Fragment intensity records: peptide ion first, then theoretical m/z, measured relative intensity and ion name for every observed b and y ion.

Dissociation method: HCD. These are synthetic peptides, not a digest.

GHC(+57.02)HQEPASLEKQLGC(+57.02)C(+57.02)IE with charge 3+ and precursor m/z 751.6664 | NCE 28
- 749.278 -- 100 b6
- 751.844 -- 75 b13 2+
- 148.060 -- 57 y1
- 375.143 -- 51 b6 2+
- 996.927 -- 44 b17 2+
- 916.912 -- 43 b16 2+
- 261.145 -- 41 y2
- 808.386 -- 38 b14 2+
- 459.188 -- 36 b8 2+
- 752.860 -- 36 y13 2+
- 502.704 -- 33 b9 2+
- 623.767 -- 29 b11 2+
- 423.669 -- 28 b7 2+
- 620.236 -- 26 b5
- 195.088 -- 25 b2
- 1246.527 -- 25 b11
- 836.897 -- 23 b15 2+
- 492.177 -- 18 b4
- 559.246 -- 18 b10 2+
- 421.175 -- 18 y3
- 1117.484 -- 14 b10
- 1004.400 -- 14 b9
- 1007.465 -- 13 y8
- 355.118 -- 12 b3
- 178.063 -- 11 b3 2+
- 1136.507 -- 10 y9
- 687.815 -- 9 b12 2+
- 310.622 -- 7 b5 2+
- 1336.624 -- 5 y11
- 1374.622 -- 5 b12
- 1249.592 -- 4 y10

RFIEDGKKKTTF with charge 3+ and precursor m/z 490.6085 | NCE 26
- 405.248 -- 100 y7 2+
- 661.330 -- 57 b5
- 462.761 -- 24 y8 2+
- 546.303 -- 17 b4
- 652.870 -- 15 b11 2+
- 624.372 -- 11 y5
- 166.086 -- 10 y1
- 602.346 -- 7 b10 2+
- 551.822 -- 6 b9 2+
- 718.352 -- 5 b6
- 487.775 -- 5 b8 2+
- 267.134 -- 4 y2
- 417.261 -- 4 b3
- 496.277 -- 4 y4
- 376.737 -- 3 y6 2+
- 846.447 -- 2 b7
- 657.359 -- 2 y11 2+
- 304.177 -- 1 b2
- 312.689 -- 1 y5 2+
- 583.824 -- 1 y10 2+
- 423.727 -- 1 b7 2+
- 924.515 -- 1 y8
- 974.542 -- 1 b8
- 809.488 -- 1 y7

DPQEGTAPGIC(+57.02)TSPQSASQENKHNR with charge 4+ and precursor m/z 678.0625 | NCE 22
- 698.340 -- 100 y12 2+
- 872.395 -- 83 y15 2+
- 792.380 -- 65 y14 2+
- 670.985 -- 60 y18 3+
- 581.932 -- 42 y15 3+
- 741.856 -- 36 y13 2+
- 699.294 -- 35 b7
- 853.369 -- 34 b9
- 966.453 -- 24 b10
- 465.896 -- 18 y12 3+
- 628.257 -- 8 b6
- 494.906 -- 8 y13 3+
- 957.448 -- 7 y17 2+
- 619.627 -- 6 y16 3+
- 694.664 -- 6 y19 3+
- 790.368 -- 4 y22 3+
- 470.188 -- 4 b4
- 528.589 -- 3 y14 3+
- 1126.483 -- 3 b11
- 527.210 -- 3 b5
- 747.354 -- 2 y21 3+
- 1005.974 -- 2 y18 2+
- 585.784 -- 2 y10 2+
- 341.146 -- 2 b3
- 833.054 -- 2 y23 3+
- 928.937 -- 1 y16 2+
- 1314.563 -- 1 b13

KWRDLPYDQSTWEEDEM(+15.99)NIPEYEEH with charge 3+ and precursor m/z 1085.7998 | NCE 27
- 803.321 -- 100 y6
- 1227.039 -- 21 b19 2+
- 156.077 -- 18 y1
- 1074.537 -- 12 b8
- 975.437 -- 12 b15 2+
- 853.402 -- 12 b13 2+
- 699.394 -- 11 b5
- 917.923 -- 9 b14 2+
- 577.225 -- 8 y4
- 1170.497 -- 8 b18 2+
- 586.310 -- 7 b4
- 788.881 -- 7 b12 2+
- 285.119 -- 7 y2
- 414.162 -- 6 y3
- 916.405 -- 6 y7
- 1039.958 -- 6 b16 2+
- 1030.448 -- 6 y8
- 695.841 -- 5 b11 2+
- 1113.476 -- 5 b17 2+
- 537.772 -- 4 b8 2+
- 601.801 -- 3 b9 2+
- 645.317 -- 3 b10 2+
- 1177.483 -- 3 y9
- 959.510 -- 3 b7
- 1202.595 -- 2 b9
- 706.268 -- 2 y5
- 1421.553 -- 2 y11
- 1306.526 -- 2 y10
- 1340.087 -- 1 b21 2+
- 1091.431 -- 1 y17 2+
- 1279.003 -- 1 y20 2+
- 1289.627 -- 1 b10
- 471.283 -- 1 b3
- 1550.595 -- 1 y12
- 402.164 -- 1 y6 2+
- 796.446 -- 1 b6
- 480.259 -- 1 b7 2+

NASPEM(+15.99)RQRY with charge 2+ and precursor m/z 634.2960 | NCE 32
- 186.087 -- 100 b2
- 466.241 -- 57 y3
- 385.192 -- 49 y5 2+
- 543.759 -- 34 b9 2+
- 182.081 -- 33 y1
- 273.119 -- 32 b3
- 498.240 -- 21 y7 2+
- 541.756 -- 17 y8 2+
- 338.182 -- 15 y2
- 995.473 -- 11 y7
- 577.275 -- 8 y9 2+

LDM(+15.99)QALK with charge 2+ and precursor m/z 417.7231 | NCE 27
- 721.355 -- 100 y6
- 606.328 -- 42 y5
- 147.113 -- 19 y1
- 229.118 -- 18 b2
- 575.249 -- 11 b5
- 260.197 -- 9 y2
- 459.293 -- 8 y4
- 331.234 -- 7 y3
- 361.181 -- 4 y6 2+
- 376.154 -- 4 b3
- 303.668 -- 3 y5 2+
- 504.212 -- 3 b4
- 688.333 -- 2 b6

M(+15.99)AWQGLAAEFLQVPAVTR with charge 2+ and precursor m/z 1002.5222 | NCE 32
- 543.325 -- 100 y5
- 1301.721 -- 65 y12
- 1471.827 -- 55 y14
- 1230.684 -- 54 y11
- 405.159 -- 40 b3
- 1030.604 -- 36 y9
- 1159.647 -- 32 y10
- 642.393 -- 25 y6
- 770.452 -- 22 y7
- 1599.885 -- 20 y15
- 219.080 -- 20 b2
- 883.536 -- 19 y8
- 1414.805 -- 14 y13
- 175.119 -- 12 y1
- 276.167 -- 10 y2
- 533.218 -- 9 b4
- 590.239 -- 8 b5
- 703.323 -- 6 b6
- 774.360 -- 4 b7
- 974.440 -- 4 b9
- 446.272 -- 3 y4
- 845.397 -- 3 b8
- 375.235 -- 2 y3
- 1785.965 -- 2 y16

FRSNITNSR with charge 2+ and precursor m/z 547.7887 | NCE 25
- 791.401 -- 100 y7
- 175.119 -- 54 y1
- 920.458 -- 53 b8
- 833.426 -- 38 b7
- 304.177 -- 36 b2
- 505.252 -- 36 b4
- 477.242 -- 28 y4
- 618.336 -- 19 b5
- 719.383 -- 18 b6
- 474.254 -- 14 y8 2+

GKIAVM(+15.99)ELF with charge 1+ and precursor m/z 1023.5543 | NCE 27
- 858.475 -- 100 b8
- 469.313 -- 63 b5
- 745.391 -- 59 b7
- 370.245 -- 29 b4
- 616.349 -- 21 b6
- 555.248 -- 17 y4
- 654.317 -- 10 y5
- 299.208 -- 6 b3
- 186.124 -- 6 b2
- 838.438 -- 4 y7

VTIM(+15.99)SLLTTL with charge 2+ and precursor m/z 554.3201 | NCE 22
- 233.150 -- 100 y2
- 132.102 -- 41 y1
- 334.197 -- 31 y3
- 774.443 -- 24 b7
- 661.359 -- 23 b6
- 447.281 -- 18 y4
- 461.243 -- 16 b4
- 201.123 -- 14 b2
- 875.491 -- 12 b8
- 647.397 -- 5 y6
- 976.538 -- 5 b9
- 548.275 -- 4 b5
- 794.433 -- 2 y7
- 314.207 -- 2 b3
- 560.365 -- 1 y5
- 907.517 -- 1 y8

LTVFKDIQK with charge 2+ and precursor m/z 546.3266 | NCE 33
- 147.113 -- 100 y1
- 215.139 -- 95 b2
- 778.446 -- 74 y6
- 489.785 -- 43 y8 2+
- 877.514 -- 43 y7
- 631.377 -- 41 y5
- 439.261 -- 31 y7 2+
- 503.282 -- 24 y4
- 388.255 -- 15 y3
- 389.727 -- 15 y6 2+
- 704.398 -- 15 b6
- 473.274 -- 12 b8 2+
- 945.540 -- 11 b8
- 275.171 -- 9 y2

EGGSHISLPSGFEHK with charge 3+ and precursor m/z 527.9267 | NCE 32
- 401.198 -- 100 y7 2+
- 704.336 -- 92 y6
- 801.389 -- 86 y7
- 617.304 -- 39 y5
- 284.172 -- 33 y2
- 668.300 -- 26 b7
- 781.384 -- 22 b8
- 147.113 -- 11 y1
- 581.268 -- 10 b6
- 1001.505 -- 10 y9
- 468.184 -- 8 b5
- 413.214 -- 7 y3
- 560.283 -- 7 y4
- 726.865 -- 5 y14 2+
- 914.473 -- 3 y8
- 309.156 -- 2 y5 2+
- 334.654 -- 2 b7 2+

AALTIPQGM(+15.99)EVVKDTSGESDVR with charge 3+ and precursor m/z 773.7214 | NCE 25
- 925.433 -- 100 y17 2+
- 357.213 -- 16 b4
- 274.187 -- 8 y2
- 981.975 -- 7 y18 2+
- 1032.499 -- 7 y19 2+
- 470.297 -- 7 b5
- 256.166 -- 6 b3
- 812.878 -- 3 y15 2+
- 143.081 -- 2 b2
- 850.390 -- 1 y8
- 876.907 -- 1 y16 2+
- 1093.512 -- 1 y10
- 965.417 -- 1 y9
- 1089.041 -- 1 y20 2+
- 476.246 -- 1 y4
- 749.342 -- 1 y7
- 175.119 -- 1 y1
- 547.260 -- 1 y10 2+
- 375.175 -- 1 y7 2+
- 662.310 -- 1 y6
- 1192.580 -- 1 y11
- 1023.488 -- 1 b20 2+
- 646.328 -- 1 y12 2+
- 389.214 -- 1 y3